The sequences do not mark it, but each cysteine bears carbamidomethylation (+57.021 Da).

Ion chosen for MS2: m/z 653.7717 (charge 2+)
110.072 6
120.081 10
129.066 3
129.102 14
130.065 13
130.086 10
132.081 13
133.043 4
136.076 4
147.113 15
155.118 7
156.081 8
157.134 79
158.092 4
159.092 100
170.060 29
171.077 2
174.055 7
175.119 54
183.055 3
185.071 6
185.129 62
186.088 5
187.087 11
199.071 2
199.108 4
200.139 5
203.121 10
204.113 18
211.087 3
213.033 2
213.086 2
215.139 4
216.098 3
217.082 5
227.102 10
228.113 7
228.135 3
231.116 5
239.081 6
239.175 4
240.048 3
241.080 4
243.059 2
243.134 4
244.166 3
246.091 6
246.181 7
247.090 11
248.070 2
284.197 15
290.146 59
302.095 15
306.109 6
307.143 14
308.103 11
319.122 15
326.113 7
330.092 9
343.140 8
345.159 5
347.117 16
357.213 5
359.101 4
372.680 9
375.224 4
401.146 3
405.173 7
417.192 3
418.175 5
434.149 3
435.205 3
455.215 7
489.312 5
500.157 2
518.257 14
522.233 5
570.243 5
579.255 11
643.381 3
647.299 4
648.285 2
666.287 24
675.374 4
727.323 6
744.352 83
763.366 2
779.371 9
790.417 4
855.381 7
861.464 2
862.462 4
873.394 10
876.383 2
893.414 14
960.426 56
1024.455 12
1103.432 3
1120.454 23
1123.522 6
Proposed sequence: WCSEPELDDR, probability 0.99
PTMs: only the fixed ones
Molecular formula: C54H79N15O21S
Calculated monoisotopic mass: 1305.5296 Da
Cleavages seen: 9 of 9
Source protein: Cytochrome c1, heme protein, mitochondrial (LOC126910667, A0A2H1WKT8)
Protein positions: 274-283
Neutral mass: 1305.529 Da
Order not fixed by the main ion series: none
Assignments: imm C(cam) 133.043, y1-NH3 158.092, imm W 159.092, y1 175.119, internal SE-H2O 199.071, internal EP-CO 199.108, internal EL-CO 215.139, internal SE 217.082, internal EP 227.102, internal EL 243.134, internal CS 248.070, y2 290.146, a2 319.122, b2 347.117, y6 2+ 372.680, y3 405.173, b3 434.149, internal PELD 455.215, y4 518.257, internal PELDD 570.243, y5 647.299, y6-NH3 727.323, y6 744.352, y7-H2O 855.381, y7 873.394, y8 960.426, y9-NH3 1103.432, y9 1120.454

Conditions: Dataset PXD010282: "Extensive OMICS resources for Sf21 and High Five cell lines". The study's record names Spodoptera frugiperda and Trichoplusia ni. Recorded for this sample: strain: Sf21; material: cells; extract: tryptic peptides, high pH reversed-phase prefractionated; method: MaxQuant Andromeda peak list, HCD FTMS. Digestion protease: trypsin. Peaks come from MaxQuant's processed lists, in which most multiply charged fragments are given as 1+.